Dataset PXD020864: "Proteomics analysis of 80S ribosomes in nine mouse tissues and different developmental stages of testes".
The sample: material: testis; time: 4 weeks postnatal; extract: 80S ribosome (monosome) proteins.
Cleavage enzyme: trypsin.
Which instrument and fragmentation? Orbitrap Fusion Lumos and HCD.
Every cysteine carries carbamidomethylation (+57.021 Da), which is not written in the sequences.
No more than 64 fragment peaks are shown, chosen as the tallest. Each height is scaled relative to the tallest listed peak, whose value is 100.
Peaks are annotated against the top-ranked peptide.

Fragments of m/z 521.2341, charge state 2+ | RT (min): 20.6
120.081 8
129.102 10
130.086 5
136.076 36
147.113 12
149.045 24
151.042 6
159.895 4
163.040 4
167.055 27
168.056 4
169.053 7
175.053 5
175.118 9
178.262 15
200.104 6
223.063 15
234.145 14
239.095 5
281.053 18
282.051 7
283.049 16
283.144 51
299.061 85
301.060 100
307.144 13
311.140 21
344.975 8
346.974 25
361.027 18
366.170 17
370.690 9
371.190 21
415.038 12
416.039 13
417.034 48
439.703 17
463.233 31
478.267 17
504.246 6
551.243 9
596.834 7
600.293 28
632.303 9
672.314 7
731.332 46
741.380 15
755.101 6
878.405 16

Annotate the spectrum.
120.08: imm F, 129.10: y1-H2O, 130.09: y1-NH3, 136.08: imm Y, 147.11: y1, 283.14: a2, 307.14: y2, 311.14: b2, 366.17: y6(2+), 439.70: y7(2+), 463.23: y4, 600.29: y5, 731.33: y6, 878.41: y7

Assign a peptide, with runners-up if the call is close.
YFMHGVCK
Posterior probability: 99%

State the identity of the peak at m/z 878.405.
That's y7 at m/z 878.405, in other words the last 7 residues (FMHGVCK), charge 1+.

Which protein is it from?
E3 ubiquitin-protein ligase makorin-1 (Mkrn1, Q9QXP6), residues 63 to 70.